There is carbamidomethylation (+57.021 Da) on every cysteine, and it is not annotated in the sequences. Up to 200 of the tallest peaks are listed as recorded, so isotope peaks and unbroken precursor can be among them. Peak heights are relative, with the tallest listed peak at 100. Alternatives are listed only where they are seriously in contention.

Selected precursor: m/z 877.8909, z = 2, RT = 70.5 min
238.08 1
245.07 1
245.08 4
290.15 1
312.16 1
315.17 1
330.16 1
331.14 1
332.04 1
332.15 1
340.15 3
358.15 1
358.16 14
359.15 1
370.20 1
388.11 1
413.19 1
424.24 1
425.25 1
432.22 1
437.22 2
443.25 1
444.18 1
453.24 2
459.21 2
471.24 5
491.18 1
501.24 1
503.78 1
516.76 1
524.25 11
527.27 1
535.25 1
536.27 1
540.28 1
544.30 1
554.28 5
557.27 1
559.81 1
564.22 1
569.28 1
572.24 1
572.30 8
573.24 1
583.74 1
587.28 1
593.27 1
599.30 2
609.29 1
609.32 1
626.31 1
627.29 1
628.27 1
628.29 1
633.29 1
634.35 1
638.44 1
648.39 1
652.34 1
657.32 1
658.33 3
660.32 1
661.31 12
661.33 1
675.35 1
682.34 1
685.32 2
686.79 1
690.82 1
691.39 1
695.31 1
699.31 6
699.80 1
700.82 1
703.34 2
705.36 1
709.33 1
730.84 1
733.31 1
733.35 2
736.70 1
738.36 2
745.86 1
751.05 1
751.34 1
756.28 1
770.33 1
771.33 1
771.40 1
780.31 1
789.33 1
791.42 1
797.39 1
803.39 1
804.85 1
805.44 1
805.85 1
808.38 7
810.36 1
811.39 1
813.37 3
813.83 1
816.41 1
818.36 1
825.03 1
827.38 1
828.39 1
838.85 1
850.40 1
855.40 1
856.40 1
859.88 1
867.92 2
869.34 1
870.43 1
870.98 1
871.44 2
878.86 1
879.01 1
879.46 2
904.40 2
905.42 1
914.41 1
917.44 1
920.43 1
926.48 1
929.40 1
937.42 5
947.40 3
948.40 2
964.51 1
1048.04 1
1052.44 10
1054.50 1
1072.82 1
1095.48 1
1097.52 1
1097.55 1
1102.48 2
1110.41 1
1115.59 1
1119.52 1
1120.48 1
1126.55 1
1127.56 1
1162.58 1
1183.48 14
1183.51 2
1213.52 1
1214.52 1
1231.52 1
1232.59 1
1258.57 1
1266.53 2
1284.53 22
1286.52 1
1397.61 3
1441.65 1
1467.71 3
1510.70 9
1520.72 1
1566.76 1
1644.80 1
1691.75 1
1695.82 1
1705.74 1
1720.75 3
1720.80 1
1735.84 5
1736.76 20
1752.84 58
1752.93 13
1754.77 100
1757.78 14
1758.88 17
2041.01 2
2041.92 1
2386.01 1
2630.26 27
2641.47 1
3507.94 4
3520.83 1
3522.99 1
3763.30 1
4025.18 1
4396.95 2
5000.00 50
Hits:
* EDLLTMDEFHSFDR: 0.99
Modifications: none | Theoretical neutral mass: 1753.7618 Da | Intensity explained: 44% | Observed mass: 1753.767 Da | Order not fixed by the main ion series: D13-R14
What each peak is: b2 at 245.08 | y2 at 290.15 | a3 at 330.16 | b3-H2O at 340.15 | b3 at 358.16 | y3 at 437.22 | a4 at 443.25 | b4-H2O at 453.24 | b4 at 471.24 | y4 at 524.25 | a5 at 544.30 | b5-H2O at 554.28 | b5 at 572.30 | y9-NH3++ at 583.74 | y5 at 661.31 | b6-H2O at 685.32 | y11++ at 699.31 | b6 at 703.34 | y13-NH3++ at 804.85 | y6 at 808.38 | y13++ at 813.37 | b7 at 818.36 | b8-H2O at 929.40 | y7 at 937.42 | b8 at 947.40 | b8 13C at 948.40 | y8 at 1052.44 | y9 at 1183.48 | b10-H2O at 1213.52 | b10-H2O 13C at 1214.52 | b10 at 1231.52 | y10-H2O at 1266.53 | y10 at 1284.53 | y11 at 1397.61 | y12 at 1510.70 | prec at 1754.77

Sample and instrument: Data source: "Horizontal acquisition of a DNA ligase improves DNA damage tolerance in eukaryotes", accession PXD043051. Source species: Adineta vaga. The protein sample was treated with trypsin for digestion. Instrument = timsTOF Pro.